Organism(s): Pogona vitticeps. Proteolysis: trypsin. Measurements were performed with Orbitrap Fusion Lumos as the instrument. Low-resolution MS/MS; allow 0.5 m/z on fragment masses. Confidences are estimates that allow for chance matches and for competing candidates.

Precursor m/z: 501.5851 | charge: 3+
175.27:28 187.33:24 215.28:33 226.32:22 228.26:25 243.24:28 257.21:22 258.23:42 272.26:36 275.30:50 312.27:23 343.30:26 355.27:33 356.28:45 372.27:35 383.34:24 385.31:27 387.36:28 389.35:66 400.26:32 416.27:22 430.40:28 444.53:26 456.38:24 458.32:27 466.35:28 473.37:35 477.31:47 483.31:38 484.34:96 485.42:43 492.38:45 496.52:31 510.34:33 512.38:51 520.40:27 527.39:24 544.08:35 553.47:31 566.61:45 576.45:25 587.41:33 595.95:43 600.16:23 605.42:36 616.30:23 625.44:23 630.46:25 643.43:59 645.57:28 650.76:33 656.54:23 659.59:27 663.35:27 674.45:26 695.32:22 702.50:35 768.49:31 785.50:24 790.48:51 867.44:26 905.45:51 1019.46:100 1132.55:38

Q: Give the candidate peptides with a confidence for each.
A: VDGVINDFMTVHR
Estimated probability: 99%

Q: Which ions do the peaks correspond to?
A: 175.27 -> y1; 215.28 -> b2; 272.26 -> b3; 312.27 -> y2; 343.30 -> a4; 456.38 -> a5; 466.35 -> b5-H2O; 484.34 -> b5; 496.52 -> b9^2; 510.34 -> y8^2; 512.38 -> y4; 587.41 -> b11-H2O^2; 616.30 -> y10^2; 625.44 -> y5-H2O; 643.43 -> y5; 702.50 -> y12^2; 790.48 -> y6; 905.45 -> y7; 1019.46 -> y8; 1132.55 -> y9

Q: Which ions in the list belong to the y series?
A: y1, y2, y4, y5, y6, y7, y8, y9, y10 and y12.